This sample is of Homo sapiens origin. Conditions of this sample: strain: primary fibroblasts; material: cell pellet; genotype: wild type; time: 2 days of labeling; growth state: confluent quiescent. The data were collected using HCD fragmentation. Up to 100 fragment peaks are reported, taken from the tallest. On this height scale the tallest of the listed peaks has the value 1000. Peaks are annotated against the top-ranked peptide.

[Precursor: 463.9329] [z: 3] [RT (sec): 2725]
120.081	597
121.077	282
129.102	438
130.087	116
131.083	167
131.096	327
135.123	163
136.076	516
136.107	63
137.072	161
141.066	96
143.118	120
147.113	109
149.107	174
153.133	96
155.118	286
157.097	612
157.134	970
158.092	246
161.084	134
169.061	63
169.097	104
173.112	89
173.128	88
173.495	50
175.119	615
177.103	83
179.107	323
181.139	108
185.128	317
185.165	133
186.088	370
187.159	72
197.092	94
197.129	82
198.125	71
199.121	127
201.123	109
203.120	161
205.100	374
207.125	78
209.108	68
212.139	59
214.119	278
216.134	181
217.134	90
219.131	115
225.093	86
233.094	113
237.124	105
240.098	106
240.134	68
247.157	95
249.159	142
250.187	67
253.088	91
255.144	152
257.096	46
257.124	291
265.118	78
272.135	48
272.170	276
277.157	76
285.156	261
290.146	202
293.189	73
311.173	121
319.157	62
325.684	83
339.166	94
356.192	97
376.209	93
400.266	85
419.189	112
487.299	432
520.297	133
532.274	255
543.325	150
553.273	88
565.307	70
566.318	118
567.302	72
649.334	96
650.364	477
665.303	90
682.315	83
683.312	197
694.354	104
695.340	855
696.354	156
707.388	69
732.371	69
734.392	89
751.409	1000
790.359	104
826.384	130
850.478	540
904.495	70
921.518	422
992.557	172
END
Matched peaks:
mz,ion
136.076,imm Y
157.134,a2
158.092,y1-17
175.119,y1
185.128,b2
255.144,y2-17
257.124,int. NAA
272.170,y2
285.156,int. VNA
325.684,y5^2+
356.192,int. VNAA
376.209,y6^2+
400.266,y3
487.299,y4
650.364,y5
751.409,y6
850.478,y7
904.495,y8-17
921.518,y8
992.557,y9
Likeliest peptide: ALVNAAVTYSKPR
Reliability: 0.99
Runners-up: none found
Molecular formula: C62H104N18O18; Calculated monoisotopic mass: 1388.7776 Da; Precursor error: -0.5 ppm; Explained intensity: 37%; Bond coverage: 10 of 12; Protein: ATP synthase F(0) complex subunit g, mitochondrial (ATP5MG, O75964); Position in protein: 14-26; Organism: Homo sapiens